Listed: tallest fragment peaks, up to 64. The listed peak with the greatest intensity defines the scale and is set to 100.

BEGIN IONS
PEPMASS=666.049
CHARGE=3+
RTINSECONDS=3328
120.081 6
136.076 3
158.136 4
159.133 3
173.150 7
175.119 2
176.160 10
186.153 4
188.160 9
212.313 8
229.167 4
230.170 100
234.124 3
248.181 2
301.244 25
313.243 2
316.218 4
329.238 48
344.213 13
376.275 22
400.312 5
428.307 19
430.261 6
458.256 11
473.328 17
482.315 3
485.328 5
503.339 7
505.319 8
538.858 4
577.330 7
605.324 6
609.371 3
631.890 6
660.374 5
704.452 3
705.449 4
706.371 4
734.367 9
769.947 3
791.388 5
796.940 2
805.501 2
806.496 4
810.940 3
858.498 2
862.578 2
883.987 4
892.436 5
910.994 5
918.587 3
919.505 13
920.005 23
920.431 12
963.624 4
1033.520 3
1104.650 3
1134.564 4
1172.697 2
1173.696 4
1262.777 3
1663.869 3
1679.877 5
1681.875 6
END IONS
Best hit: [TMT6plex]-NNFEGEITK[TMT6plex]EK[TMT6plex] [almost certain]
PTMs: a TMT 6/10/11-plex tag on the N-terminus, a TMT 6/10/11-plex tag on K9 and a TMT 6/10/11-plex tag on K11
Formula: C80[13C]12H149N18[15N]3O27
Cleavages seen: 10 of 10
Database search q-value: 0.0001
Precursor neutral mass: 1995.125 Da
Order not fixed by the main ion series: none
Matched peaks:
120.081	immonium F
230.170	cleaved tag
316.218	a1
344.213	b1
376.275	y1
430.261	a2
458.256	b2
482.315	y4++
505.319	y2
538.858	y5++
577.330	a3
605.324	b3
631.890	y7++
660.374	p-NH3+++
706.371	a4
734.367	b4
769.947	y9++
791.388	b5
810.940	b10++
862.578	y3
892.436	a6
920.431	b6
963.624	y4
1033.520	b7
1134.564	b8
1262.777	y7

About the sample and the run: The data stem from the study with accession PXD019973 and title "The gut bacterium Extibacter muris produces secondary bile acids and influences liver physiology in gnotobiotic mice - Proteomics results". This sample is of Mus musculus origin. Recorded for this sample: material: liver. Digestion of the proteins employed trypsin. Spectra from Q Exactive HF.